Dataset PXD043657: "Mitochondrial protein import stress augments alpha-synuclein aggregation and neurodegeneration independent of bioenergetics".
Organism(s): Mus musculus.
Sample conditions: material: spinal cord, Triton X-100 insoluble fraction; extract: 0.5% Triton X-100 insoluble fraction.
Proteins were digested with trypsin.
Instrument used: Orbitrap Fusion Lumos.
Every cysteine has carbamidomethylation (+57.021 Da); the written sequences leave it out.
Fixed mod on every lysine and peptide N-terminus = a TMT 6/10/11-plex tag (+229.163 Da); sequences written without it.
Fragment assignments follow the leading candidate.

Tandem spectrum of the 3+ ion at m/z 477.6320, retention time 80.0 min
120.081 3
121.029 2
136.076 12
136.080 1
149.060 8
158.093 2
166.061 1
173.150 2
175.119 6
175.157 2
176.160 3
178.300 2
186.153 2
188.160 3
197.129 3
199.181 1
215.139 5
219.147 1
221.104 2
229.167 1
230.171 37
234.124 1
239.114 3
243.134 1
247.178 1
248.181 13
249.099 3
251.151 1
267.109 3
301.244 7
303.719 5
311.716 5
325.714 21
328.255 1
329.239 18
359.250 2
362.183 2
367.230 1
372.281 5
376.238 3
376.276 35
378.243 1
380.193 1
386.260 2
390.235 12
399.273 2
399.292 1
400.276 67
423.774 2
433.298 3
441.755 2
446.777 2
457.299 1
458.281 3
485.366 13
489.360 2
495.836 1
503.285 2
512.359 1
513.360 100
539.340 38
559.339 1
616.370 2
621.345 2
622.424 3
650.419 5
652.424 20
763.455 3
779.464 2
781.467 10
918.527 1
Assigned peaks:
| m/z | ion |
|---|---|
| 376.276 | y1 +K |
| 539.340 | y2 +Y |
| 652.424 | y3 +L |
| 781.467 | y4 +E |
| 918.527 | y5 +H |
| 329.239 | b1 +V |
| 400.276 | b2 +A |
| 513.360 | b3 +L |
| 650.419 | b4 +H |
| 325.714 | b4++ |
| 779.464 | b5 +E |
| 390.235 | b5++ |
| 446.777 | b6++ +L |
| 359.250 | y1-NH3 |
| 763.455 | y4-H2O |
| 301.244 | a1 |
| 372.281 | a2 |
| 485.366 | a3 |
| 622.424 | a4 |
| 215.139 | internal EL-CO |
| 239.114 | internal HE-CO |
| 243.134 | internal EL |
| 249.099 | internal HE-H2O |
| 251.151 | internal LH |
| 267.109 | internal HE |
| 362.183 | internal LHE-H2O |
| 380.193 | internal LHE |
| 136.076 | immonium Y |
| 230.171 | intact tag |
Plausible peptides:
1. VALHELYK | 99%
Elemental formula: C62[13C]8H113N13[15N]2O16
Theoretical neutral mass: 1429.8699 Da
Source protein: Plexin-B1 (Plxnb1, Q8CJH3)
Species: Mus musculus